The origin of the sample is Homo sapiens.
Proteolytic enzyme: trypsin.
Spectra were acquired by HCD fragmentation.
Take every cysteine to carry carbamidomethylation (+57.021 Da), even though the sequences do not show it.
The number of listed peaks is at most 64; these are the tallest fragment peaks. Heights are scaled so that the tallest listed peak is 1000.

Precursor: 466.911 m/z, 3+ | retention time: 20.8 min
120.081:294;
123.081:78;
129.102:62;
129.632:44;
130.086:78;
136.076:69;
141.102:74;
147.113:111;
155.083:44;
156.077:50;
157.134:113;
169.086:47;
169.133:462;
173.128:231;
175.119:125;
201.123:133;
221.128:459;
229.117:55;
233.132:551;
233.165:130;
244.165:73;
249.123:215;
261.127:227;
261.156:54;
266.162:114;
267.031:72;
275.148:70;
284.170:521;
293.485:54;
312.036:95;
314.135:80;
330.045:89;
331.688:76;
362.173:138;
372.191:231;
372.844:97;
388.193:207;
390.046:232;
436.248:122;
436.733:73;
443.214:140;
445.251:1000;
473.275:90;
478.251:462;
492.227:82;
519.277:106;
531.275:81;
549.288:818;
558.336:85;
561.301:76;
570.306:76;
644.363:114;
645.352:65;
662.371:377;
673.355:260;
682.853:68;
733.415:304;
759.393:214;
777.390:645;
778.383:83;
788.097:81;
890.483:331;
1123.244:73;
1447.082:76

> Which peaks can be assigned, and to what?
147.113	y1 +K
284.170	y2 +H
478.251	y4 +GH
549.288	y5 +A
275.148	y5^2
662.371	y6 +L
331.688	y6^2
777.390	y7 +D
890.483	y8 +I
519.277	y9^2 +F
261.127	b2 +M[Oxidation]I
362.173	b3 +T
129.102	y1-H2O
130.086	y1-NH3
266.162	y2-H2O
645.352	y6-NH3
759.393	y7-H2O
436.733	y8-H2O^2
673.355	b6-CH4SO
233.132	a2
201.123	internal-ID-CO
221.128	internal-TF-CO
229.117	internal-ID
233.165	internal-FI-CO
249.123	internal-TF
261.156	internal-FI
120.081	immonium F

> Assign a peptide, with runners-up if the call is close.
M[Oxidation]ITFIDLAGHHK
Confidence: 99%

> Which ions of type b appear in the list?
b2 and b3.

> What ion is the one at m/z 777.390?
That's y7 at m/z 777.390, in other words the last 7 residues (DLAGHHK), charge 1+.